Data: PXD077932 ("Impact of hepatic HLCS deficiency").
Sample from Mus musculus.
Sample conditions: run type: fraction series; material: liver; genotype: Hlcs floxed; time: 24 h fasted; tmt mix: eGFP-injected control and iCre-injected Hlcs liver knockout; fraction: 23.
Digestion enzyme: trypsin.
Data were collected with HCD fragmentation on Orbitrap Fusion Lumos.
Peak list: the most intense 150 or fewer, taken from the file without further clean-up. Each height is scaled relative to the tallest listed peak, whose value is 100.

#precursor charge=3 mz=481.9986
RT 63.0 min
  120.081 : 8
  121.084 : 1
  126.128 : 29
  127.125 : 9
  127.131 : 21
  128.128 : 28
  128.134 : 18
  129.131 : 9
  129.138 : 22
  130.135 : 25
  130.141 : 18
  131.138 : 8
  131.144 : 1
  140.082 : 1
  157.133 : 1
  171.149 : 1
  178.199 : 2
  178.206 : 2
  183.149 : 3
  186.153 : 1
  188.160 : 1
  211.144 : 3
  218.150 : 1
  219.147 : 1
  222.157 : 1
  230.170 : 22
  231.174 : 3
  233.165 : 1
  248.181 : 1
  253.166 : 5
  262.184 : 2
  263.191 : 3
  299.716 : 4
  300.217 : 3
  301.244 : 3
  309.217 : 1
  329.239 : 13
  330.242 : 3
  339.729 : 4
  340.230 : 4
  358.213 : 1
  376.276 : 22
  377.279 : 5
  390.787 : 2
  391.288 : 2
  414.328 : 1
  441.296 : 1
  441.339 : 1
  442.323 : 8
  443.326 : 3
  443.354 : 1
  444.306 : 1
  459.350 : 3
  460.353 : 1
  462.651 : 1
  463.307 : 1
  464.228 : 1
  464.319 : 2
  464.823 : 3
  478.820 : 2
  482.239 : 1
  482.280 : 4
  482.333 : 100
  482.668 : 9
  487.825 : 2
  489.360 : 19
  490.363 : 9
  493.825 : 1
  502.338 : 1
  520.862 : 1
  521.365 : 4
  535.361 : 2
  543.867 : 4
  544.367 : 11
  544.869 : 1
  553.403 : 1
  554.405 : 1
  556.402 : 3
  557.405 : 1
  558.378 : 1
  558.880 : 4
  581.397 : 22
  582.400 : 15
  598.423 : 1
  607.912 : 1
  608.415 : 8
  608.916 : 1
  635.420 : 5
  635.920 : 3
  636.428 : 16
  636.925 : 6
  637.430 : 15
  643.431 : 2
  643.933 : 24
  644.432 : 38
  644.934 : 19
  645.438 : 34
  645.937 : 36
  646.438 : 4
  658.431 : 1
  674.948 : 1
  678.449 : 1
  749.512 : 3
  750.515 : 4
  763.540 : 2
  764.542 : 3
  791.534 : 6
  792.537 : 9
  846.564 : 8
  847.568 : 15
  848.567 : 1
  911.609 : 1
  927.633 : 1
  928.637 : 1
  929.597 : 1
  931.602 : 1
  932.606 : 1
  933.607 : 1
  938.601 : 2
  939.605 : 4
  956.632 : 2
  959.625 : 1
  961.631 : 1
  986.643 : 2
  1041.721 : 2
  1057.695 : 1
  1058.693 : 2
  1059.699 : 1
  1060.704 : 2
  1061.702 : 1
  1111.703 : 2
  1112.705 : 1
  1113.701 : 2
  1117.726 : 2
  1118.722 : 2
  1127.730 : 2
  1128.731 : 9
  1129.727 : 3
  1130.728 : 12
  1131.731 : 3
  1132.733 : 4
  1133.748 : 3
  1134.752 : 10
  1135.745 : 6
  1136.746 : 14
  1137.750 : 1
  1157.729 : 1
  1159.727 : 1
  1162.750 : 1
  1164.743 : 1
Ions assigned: imm. F at 120.08 | imm. F isotope at 121.08 | reporter ion at 126.13 | reporter ion at 127.13 | reporter ion at 127.13 | reporter ion at 128.13 | reporter ion at 128.13 | reporter ion at 129.13 | reporter ion at 129.14 | reporter ion at 130.14 | reporter ion at 130.14 | reporter ion at 131.14 | reporter ion at 131.14 | tag ion at 230.17 | tag ion isotope at 231.17 | b3^2 at 299.72 | b3^2 isotope at 300.22 | a1 at 301.24 | b1 at 329.24 | b1 isotope at 330.24 | b4-NH3^2 at 339.73 | internal PLF at 358.21 | y1 at 376.28 | y1 isotope at 377.28 | a2 at 414.33 | b2 at 442.32 | b2 isotope at 443.33 | y2 at 489.36 | y2 isotope at 490.36 | y7^2 at 558.38 | b3-NH3 at 581.40 | b3-NH3 isotope at 582.40 | b3 at 598.42 | y3 at 636.43 | b4-NH3 at 678.45 | y4 at 749.51 | b5-NH3 at 791.53 | y5 at 846.56 | b6-NH3 at 938.60
Possible sequences:
1) (tmt)-VIRPLFLK(tmt)	almost certain
Precursor error: -0.2 ppm
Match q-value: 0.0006
Taxon: Mus musculus
Observed mass: 1442.974 Da
Stretches of unproven order: none